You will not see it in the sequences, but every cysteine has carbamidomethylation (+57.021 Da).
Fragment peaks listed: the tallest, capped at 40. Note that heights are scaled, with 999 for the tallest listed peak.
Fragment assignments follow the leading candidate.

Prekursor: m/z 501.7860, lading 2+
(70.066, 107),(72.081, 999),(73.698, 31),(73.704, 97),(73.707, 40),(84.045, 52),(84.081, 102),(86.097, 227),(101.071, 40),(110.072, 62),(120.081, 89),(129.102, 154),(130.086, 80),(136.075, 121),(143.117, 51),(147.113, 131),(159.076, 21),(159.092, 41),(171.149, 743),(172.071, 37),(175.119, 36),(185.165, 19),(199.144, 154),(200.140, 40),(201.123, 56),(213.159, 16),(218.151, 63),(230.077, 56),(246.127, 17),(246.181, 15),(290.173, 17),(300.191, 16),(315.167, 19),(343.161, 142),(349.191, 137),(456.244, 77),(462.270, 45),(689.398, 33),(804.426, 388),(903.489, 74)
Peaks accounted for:
  147.113 y1
  218.151 y2
  349.191 y3
  462.270 y4
  689.398 y6
  804.426 y7
  903.489 y8
  199.144 b2
  129.102 y1-18
  130.086 y1-17
  200.140 y2-18
  201.123 y2-17
  171.149 a2
  230.077 internal DN
  343.161 internal DNL
  456.244 internal DNLI
  72.081 immonium V
  84.081 immonium K-17
  86.097 immonium L/I
First choice: VVDNLIMAK (99%)
Calculated mass: 1001.5580 Da
Error: -0.5 ppm
Explained intensity: 80%
Cleavages seen: 7 of 8
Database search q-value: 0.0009
Species: Nematostella vectensis
Neutral mass: 1001.557 Da
Residues the ladder does not order: N4-L5

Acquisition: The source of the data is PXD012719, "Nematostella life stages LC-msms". Sample organism: Nematostella vectensis. Enzyme: trypsin. Instrument of acquisition: Q Exactive. Peaks come from MaxQuant's processed lists, in which most multiply charged fragments are given as 1+.